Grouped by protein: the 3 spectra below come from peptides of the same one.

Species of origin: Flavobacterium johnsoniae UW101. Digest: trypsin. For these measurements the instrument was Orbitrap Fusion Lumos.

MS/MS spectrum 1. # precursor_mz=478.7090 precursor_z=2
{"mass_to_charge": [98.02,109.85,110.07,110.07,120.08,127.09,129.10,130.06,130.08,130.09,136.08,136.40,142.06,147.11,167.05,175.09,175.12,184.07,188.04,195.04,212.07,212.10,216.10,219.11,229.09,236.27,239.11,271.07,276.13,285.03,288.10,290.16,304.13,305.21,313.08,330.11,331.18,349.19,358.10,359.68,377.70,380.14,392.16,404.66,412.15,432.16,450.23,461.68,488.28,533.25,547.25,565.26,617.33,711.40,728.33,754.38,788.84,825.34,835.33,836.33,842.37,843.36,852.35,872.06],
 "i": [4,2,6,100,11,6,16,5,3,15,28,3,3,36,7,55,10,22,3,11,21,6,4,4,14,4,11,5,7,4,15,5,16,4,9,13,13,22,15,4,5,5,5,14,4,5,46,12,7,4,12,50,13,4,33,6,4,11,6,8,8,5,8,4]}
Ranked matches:
1. NNYDTW(ox)K (prob. 0.90)
Peak identities:
ion	m/z
y1 +K	147.11
y2 +W(ox)	349.19
y3 +T	450.23
y4 +D	565.26
y5 +Y	728.33
y6 +N	842.37
b2 +NN	229.09
b3 +Y	392.16
y1-H2O	129.10
y1-NH3	130.09
y2-H2O	331.18
y4-H2O	547.25
y6-NH3	825.34
b2-NH3	212.07
internal YDT	380.14
imm(Y)	136.08

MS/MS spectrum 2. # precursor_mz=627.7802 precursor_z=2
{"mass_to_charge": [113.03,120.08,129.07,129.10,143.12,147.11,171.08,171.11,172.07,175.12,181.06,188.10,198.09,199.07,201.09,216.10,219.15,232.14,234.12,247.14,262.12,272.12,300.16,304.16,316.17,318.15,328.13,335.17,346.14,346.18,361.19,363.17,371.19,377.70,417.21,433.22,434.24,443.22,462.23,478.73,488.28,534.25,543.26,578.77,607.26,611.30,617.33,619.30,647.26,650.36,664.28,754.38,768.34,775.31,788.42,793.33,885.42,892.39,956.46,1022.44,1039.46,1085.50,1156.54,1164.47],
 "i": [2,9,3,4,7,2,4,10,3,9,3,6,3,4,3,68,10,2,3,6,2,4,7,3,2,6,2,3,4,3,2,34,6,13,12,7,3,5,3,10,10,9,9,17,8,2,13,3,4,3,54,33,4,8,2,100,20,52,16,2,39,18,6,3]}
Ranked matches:
1. TNFVEGC(pam)SNGR (prob. 0.90)
Peak identities:
ion	m/z
y1 +R	175.12
y2 +G	232.14
y3 +N	346.18
y4 +S	433.22
y5 +C(pam)	607.26
y6 +G	664.28
y7 +E	793.33
y8 +V	892.39
y9 +F	1039.46
b2 +TN	216.10
b3 +F	363.17
b4 +V	462.23
y6-NH3	647.26
y7-H2O	775.31
y9-NH3	1022.44
b2-H2O	198.09
b2-NH3	199.07
b3-NH3	346.14
a2	188.10
a3	335.17
a4	434.24
internal NG	172.07
internal FV-CO	219.15
internal NF-CO	234.12
internal FV	247.14
internal NF	262.12
internal NFV	361.19
imm(F)	120.08

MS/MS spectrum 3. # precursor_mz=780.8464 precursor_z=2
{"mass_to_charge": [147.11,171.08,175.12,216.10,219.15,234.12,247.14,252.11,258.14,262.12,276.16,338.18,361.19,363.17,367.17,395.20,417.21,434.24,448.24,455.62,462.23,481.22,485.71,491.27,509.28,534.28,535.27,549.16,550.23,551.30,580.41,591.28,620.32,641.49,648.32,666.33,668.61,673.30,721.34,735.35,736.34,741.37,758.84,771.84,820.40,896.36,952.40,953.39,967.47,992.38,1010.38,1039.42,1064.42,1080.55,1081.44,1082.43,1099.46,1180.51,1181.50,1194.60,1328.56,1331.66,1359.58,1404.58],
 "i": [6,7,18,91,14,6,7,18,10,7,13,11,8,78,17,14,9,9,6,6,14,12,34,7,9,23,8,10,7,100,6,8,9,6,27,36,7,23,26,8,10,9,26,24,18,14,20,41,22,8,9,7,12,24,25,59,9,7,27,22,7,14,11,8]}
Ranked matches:
1. TNFVEGC(cam)SN(deam)GRYR (prob. 0.99)
Peak identities:
ion	m/z
y1 +R	175.12
y2 +Y	338.18
y4 +GR	551.30
y5 +N(deam)	666.33
y8++ +GC(cam)S	485.71
y9 +E	1099.46
y9++	550.23
y11++ +FV	673.30
b2 +TN	216.10
b3 +F	363.17
b4 +V	462.23
b5 +E	591.28
b9	1010.38
y4-NH3	534.28
y6-H2O	735.35
y6-NH3	736.34
y7-NH3	896.36
y8-H2O	952.40
y8-NH3	953.39
y9-H2O	1081.44
y9-NH3	1082.43
y10-H2O	1180.51
y10-NH3	1181.50
y11-NH3	1328.56
b9-H2O	992.38
a4	434.24
precursor-H2O++	771.84
internal FV-CO	219.15
internal NF-CO	234.12
internal FV	247.14
internal NF	262.12
internal NFV	361.19

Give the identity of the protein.
cellulase (Fjoh_1022, A5FL64).

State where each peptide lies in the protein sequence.
NNYDTWK (45-51), TNFVEGCSNGR (52-62), TNFVEGCSNGRYR (52-64).

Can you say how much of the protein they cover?
20 of its 465 residues (4%).